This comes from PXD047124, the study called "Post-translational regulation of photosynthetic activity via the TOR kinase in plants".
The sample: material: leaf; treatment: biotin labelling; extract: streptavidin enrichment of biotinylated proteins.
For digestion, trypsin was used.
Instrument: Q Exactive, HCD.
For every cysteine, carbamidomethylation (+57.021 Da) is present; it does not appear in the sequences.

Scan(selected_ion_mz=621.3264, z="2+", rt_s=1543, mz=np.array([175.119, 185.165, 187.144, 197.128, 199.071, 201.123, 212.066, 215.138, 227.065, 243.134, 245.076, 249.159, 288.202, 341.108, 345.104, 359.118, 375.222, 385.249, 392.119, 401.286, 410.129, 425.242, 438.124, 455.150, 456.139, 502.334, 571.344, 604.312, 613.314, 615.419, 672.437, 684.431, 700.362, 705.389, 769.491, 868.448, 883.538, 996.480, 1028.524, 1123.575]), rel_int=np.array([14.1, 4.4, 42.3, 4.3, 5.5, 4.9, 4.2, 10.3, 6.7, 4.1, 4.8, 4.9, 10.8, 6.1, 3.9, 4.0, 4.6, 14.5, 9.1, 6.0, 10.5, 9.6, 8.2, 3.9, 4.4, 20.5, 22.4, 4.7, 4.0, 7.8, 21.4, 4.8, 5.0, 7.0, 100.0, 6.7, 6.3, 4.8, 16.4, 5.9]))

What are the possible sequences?
EDNNPGLTILR (prob. 0.99)

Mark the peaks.
175.12 y1; 288.20 y2; 401.29 y3; 502.33 y4; 615.42 y5; 672.44 y6; 769.49 y7; 385.25 y7²⁺; 883.54 y8; 245.08 b2; 359.12 b3; 227.07 b2-H2O; 341.11 b3-H2O; 455.15 b4-H2O; 456.14 b4-NH3; 187.14 internal LT-CO; 197.13 internal LT-H2O; 215.14 internal LT

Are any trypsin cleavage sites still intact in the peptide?
Missed sites: 0.